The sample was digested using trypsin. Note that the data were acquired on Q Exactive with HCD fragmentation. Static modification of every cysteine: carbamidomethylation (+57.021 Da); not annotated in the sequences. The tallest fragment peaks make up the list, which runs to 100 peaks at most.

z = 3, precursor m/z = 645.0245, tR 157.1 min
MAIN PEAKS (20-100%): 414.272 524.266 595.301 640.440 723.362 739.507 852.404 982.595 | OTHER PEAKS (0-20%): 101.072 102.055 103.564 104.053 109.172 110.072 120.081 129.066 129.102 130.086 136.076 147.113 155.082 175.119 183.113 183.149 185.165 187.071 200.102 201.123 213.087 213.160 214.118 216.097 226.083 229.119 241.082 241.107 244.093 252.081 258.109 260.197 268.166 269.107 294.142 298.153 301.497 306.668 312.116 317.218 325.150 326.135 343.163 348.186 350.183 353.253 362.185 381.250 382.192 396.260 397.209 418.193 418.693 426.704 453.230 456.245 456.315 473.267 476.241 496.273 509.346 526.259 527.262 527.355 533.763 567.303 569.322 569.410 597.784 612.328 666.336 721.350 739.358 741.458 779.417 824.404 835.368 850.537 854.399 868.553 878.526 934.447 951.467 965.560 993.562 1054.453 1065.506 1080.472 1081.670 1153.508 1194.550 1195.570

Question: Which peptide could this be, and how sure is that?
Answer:
1) MHIAAAQEVNEVLLPGLK (prob. 0.99)

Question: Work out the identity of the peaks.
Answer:
* 414.272 = y4
* 852.404 = b8
* 640.440 = y6
* 595.301 = b6
* 982.595 = y9
* 739.507 = y7
* 524.266 = b5
* 723.362 = b7
* 527.355 = y5
* 269.107 = b2
* 102.055 = imm E
* 382.192 = b3
* 868.553 = y8
* 244.093 = internal NE
* 951.467 = b9
* 343.163 = internal EVN
* 453.230 = b4
* 362.185 = b7 2+
* 426.704 = b8 2+
* 597.784 = b11 2+
* 101.072 = imm Q
* 268.166 = internal LPG
* 226.083 = internal NE-H2O
* 1194.550 = b11
* 155.082 = internal PG
* 214.118 = internal VN
* 456.245 = internal NEVL
* 147.113 = y1
* 110.072 = imm H
* 201.123 = internal EV-CO
* 317.218 = y3
* 298.153 = b6 2+
* 965.560 = y9-NH3
* 216.097 = internal NE-CO
* 258.109 = internal QE
* 496.273 = a5
* 381.250 = internal LLPG
* 835.368 = b8-NH3
* 229.119 = internal EV
* 260.197 = y2
* 325.150 = internal EVN-H2O
* 396.260 = y4-H2O
* 824.404 = a8
* 476.241 = b9 2+
* 1081.670 = y10
* 200.102 = internal AQ
* 934.447 = b9-NH3
* 1065.506 = b10
* 129.102 = y1-H2O
* 418.693 = b8-NH3 2+ 13C
* 418.193 = b8-NH3 2+
* 850.537 = y8-H2O
* 213.160 = internal VL
* 185.165 = internal VL-CO
* 130.086 = y1-NH3
* 104.053 = imm M

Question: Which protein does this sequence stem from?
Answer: Fumarate hydratase, mitochondrial (FH, A0A8V0Y9B0, Gallus gallus), residues 192 to 209.

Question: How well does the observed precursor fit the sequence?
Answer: Computed m/z 645.0240, giving +0.7 ppm error.

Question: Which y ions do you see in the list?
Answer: y1, y2, y3, y4, y5, y6, y7, y8, y9 and y10.